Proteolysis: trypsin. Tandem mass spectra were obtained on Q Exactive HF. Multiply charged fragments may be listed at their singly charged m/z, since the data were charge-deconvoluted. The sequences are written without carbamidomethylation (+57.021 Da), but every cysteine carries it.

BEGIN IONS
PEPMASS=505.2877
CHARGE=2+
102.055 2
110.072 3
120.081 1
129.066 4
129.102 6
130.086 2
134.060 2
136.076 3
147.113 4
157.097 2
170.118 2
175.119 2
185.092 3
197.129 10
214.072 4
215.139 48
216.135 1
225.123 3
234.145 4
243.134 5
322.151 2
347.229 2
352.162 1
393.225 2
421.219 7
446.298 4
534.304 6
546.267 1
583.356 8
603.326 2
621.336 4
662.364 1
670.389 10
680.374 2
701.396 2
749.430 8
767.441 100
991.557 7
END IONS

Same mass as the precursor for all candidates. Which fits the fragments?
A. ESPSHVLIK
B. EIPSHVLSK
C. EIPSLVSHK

Answer: B, EIPSHVLSK.

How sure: 99%
Peak annotations: y1 = 147.113; y2 = 234.145; y3 = 347.229; y4 = 446.298; y5 = 583.356; y6 = 670.389; y7 = 767.441; b2 = 243.134; y1-H2O = 129.102; y1-NH3 = 130.086; y2-H2O = 216.135; y7-H2O = 749.430; b2-H2O = 225.123; b5-H2O = 546.267; a1 = 102.055; a2 = 215.139; internal PS-CO = 157.097; internal PS = 185.092; internal PSH = 322.151; internal PSHV = 421.219; internal PSHVL = 534.304; internal PSHVLS = 621.336; imm H = 110.072